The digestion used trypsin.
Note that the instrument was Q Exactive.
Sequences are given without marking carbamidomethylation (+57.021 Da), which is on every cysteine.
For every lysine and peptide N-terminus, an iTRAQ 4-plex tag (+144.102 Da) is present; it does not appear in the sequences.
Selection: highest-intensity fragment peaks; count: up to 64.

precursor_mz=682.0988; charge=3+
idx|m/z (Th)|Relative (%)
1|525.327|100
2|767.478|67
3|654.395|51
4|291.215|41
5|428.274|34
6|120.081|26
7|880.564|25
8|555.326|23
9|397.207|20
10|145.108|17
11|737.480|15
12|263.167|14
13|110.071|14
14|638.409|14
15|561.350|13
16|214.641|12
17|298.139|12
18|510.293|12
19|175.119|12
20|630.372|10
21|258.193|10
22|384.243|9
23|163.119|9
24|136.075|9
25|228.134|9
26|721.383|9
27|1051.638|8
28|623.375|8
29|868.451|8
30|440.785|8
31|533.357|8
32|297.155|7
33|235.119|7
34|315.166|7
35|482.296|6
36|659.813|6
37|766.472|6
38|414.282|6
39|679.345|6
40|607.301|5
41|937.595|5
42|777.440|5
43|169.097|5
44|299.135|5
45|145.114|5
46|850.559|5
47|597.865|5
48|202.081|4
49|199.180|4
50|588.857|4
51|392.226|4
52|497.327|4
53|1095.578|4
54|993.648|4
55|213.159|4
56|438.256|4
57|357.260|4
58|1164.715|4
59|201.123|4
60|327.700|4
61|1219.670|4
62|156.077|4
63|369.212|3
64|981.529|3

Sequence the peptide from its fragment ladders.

A precursor at m/z 682.0988 with charge 3+ means a neutral mass of 2043.275 Da.

y ions in order from the C-terminus, measured from water plus a proton (19.018):
y1 291.215: +272.197 = K(+144.10)
y2 428.274: +137.059 = H
y3 525.327: +97.053 = P
y4 638.409: +113.082 = L/I
y5 737.480: +99.071 = V
y6 850.559: +113.079 = L/I
y7 937.595: +87.036 = S
y8 1051.638: +114.043 = N
y9 1164.715: +113.077 = L/I
Mass difference, last y ion to MH+: 879.57 = a gap of unknown composition

b series from the N-terminal end, starting value H+ (1.007):
b1 258.193: +257.186 = L/I with the terminal +144.10
b? 555.326: +297.133 = a gap of unknown composition
b? 654.395: +99.069 = V
b? 767.478: +113.083 = L/I
b? 880.564: +113.086 = L/I
b? 993.648: +113.084 = L/I

Partial sequence: L{297.133}VLLLNSLVLPHK. L = Leu or Ile.

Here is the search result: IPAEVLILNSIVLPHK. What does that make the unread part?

Gap 297.133 -> PAE (297.132)
The whole peptide comes to 2043.270 Da, against 2043.275 measured.

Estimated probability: 99%
Peak labels: 110.07: imm(H), 145.11: whole tag, 169.10: internal PA, 201.12: internal SI, 202.08: internal NS, 213.16: internal VL, 214.64: y2²⁺, 228.13: internal LN, 235.12: internal PH, 258.19: b1, 263.17: y3²⁺, 291.22: y1, 297.16: internal LNS-H2O, 298.14: internal PAE, 315.17: internal LNS, 397.21: internal PAEV, 428.27: y2, 510.29: internal PAEVL, 525.33: y3, 555.33: b4, 623.38: internal PAEVLI, 638.41: y4, 654.40: b5, 737.48: y5, 767.48: b6, 850.56: y6, 880.56: b7, 937.60: y7, 993.65: b8, 1051.64: y8, 1164.72: y9